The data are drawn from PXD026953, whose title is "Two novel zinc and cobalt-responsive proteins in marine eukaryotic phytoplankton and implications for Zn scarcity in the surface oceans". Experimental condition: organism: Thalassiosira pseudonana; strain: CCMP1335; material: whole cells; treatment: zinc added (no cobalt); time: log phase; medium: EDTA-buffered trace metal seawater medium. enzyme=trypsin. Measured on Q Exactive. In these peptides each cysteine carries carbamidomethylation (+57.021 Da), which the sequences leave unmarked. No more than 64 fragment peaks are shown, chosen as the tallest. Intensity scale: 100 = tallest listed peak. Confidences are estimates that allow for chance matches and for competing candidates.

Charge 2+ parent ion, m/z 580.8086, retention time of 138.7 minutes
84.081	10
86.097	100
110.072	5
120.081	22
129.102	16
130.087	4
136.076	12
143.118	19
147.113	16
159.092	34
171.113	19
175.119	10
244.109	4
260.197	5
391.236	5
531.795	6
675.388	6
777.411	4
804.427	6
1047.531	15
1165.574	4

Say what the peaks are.
147.113: y(1); 260.197: y(2); 391.236: y(3); 675.388: y(6); 804.427: y(7); 1047.531: y(9); 171.113: b(2); 129.102: y(1)-H2O; 130.087: y(1)-NH3; 143.118: a(2); 244.109: int GW; 84.081: imm K-NH3; 86.097: imm L/I; 159.092: imm W

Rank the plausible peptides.
IGWENGIMIK [firm]